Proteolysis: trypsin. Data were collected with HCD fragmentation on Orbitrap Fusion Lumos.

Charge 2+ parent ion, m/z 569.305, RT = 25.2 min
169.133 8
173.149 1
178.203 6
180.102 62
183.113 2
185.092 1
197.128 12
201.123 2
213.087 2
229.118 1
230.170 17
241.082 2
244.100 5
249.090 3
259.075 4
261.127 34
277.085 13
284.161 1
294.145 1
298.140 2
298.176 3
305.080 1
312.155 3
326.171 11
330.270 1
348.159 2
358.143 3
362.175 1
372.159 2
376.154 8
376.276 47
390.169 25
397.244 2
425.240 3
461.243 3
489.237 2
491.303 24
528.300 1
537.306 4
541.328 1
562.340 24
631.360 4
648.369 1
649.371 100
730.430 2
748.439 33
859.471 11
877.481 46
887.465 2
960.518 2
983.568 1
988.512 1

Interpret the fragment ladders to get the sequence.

The neutral mass calculated from the precursor m/z 569.305 and charge 2+ is 1136.595 Da.

In the y series, reading runs from the C-terminus and begins at water plus a proton (19.018):
y1 376.276: +357.258 = K(+229.16)
y2 491.303: +115.027 = D
y3 562.340: +71.037 = A
y4 649.371: +87.031 = S
y5 748.439: +99.068 = V
y6 877.481: +129.042 = E
From the final y ion to the whole peptide (MH+): 260.12 = a gap that could be L/I + M(+15.99), or P + Y

The b series is read from the N-terminus and starts from a proton (1.007):
b2 261.127: +260.120 = a gap that could be L/I + M(+15.99), or P + Y
b3 390.169: +129.042 = E
b4 489.237: +99.068 = V

From these steps alone: (260.120 Da)EVSADK[+229.1629].

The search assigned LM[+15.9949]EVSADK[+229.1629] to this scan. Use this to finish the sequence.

LM[+15.9949] accounts for the 260.120 gap (calc. 260.119).
Whole peptide: calculated 1136.595 Da, measured 1136.595.

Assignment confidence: 99%
Ions assigned: 376.276: y1, 491.303: y2, 562.340: y3, 649.371: y4, 748.439: y5, 877.481: y6, 261.127: b2, 390.169: b3, 489.237: b4, 631.360: y4-H2O, 730.430: y5-H2O, 859.471: y6-H2O, 960.518: y7-CH4SO, 197.128: b2-CH4SO, 326.171: b3-CH4SO, 372.159: b3-H2O, 425.240: b4-CH4SO, 362.175: a3, 461.243: a4, 537.306: prec-CH4SO++, 201.123: int EV-CO, 229.118: int EV, 249.090: int M[+15.9949]E-CO, 259.075: int M[+15.9949]E-H2O, 277.085: int M[+15.9949]E, 358.143: int M[+15.9949]EV-H2O, 376.154: int M[+15.9949]EV, 230.170: cleaved tag